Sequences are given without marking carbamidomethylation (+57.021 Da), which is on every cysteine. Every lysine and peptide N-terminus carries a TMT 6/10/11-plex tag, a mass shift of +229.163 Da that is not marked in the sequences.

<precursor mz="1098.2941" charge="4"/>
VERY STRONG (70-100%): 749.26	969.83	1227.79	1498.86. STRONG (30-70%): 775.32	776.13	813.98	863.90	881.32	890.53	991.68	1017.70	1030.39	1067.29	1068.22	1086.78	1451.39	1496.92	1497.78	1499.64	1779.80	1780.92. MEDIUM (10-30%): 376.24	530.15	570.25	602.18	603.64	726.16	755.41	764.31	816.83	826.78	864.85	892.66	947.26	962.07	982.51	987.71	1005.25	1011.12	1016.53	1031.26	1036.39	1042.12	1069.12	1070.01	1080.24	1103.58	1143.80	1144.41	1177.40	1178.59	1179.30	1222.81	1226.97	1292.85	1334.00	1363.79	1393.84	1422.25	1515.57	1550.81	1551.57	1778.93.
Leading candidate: QLVANGCMCVGEGSNMGCTPEAIEVLQHAGLLFSPGK (90%)
Chemical formula: C181[13C]8H307N49[15N]2O58S5 | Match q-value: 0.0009 | Observed mass: 4389.147 Da | Order taken from the database: Q1-V3, A4-N5, G6-M8, C9-N15, G17-T19, E21-I23, E24-V25, L26-L32, F33-S34, P35-G36
Peak assignments: 749.26 -> y(12)²⁺, 1068.22 -> y(18)²⁺, 1496.92 -> y(12), 1497.78 -> y(12) 13C, 1292.85 -> y(22)²⁺, 1103.58 -> b(8), 1334.00 -> b(23)²⁺, 376.24 -> y(1), 1177.40 -> b(20)²⁺, 755.41 -> b(5), 570.25 -> b(3), 764.31 -> y(5), 1226.97 -> y(21)²⁺, 530.15 -> y(3)

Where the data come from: Source species: Paratrimastix pyriformis. Conditions of this sample: material: cells; tmt channels: differential centrifugation subcellular fractions (LOPIT). Enzymatic digestion was performed using trypsin. Fragmentation by CID; spectra measured on Orbitrap Fusion. Fragment tolerance: 0.5 m/z.